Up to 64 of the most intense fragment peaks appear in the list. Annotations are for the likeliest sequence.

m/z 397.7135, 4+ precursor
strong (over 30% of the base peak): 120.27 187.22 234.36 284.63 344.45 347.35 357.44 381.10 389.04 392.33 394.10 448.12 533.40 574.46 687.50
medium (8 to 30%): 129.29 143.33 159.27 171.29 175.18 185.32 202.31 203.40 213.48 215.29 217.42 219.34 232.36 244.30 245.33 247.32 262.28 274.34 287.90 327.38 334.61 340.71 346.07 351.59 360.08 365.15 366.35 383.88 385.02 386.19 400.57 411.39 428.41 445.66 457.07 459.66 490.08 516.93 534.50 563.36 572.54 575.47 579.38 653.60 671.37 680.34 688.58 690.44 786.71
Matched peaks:
574.46 y(4)+
687.50 y(5)+
357.44 b(3)+
394.10 y(6)++
344.45 y(5)++
516.93 y(8)++
428.41 b(4)+
411.39 y(3)+
175.18 y(1)+
244.30 b(2)+
688.58 y(5)+ isotope
671.37 b(6)+
459.66 y(7)++
274.34 y(2)+
287.90 y(4)++
575.47 y(4)+ isotope
What it could be:
1. KDIAQDMVLYHVR (99%)
PTMs: none | Calculated monoisotopic mass: 1586.8239 Da | Mass error: +0.6 ppm | Intensity explained: 27% | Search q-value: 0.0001 | Source protein: Rod cGMP-specific 3',5'-cyclic phosphodiesterase subunit beta (Pde6b, P23440) | Residues: 445-457 | Order not fixed by the main ion series: K1-D2

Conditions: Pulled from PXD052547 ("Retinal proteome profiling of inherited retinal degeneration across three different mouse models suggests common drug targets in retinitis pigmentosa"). The sample derives from Mus musculus. Sample details: material: retina; genotype: RhoP23H/WT heterozygous; health: retinitis pigmentosa model (autosomal dominant). Digestion: trypsin. Peptides were fragmented with HCD and the spectra were recorded on Orbitrap Fusion Lumos. The fragment scans are low resolution (about ±0.5 m/z).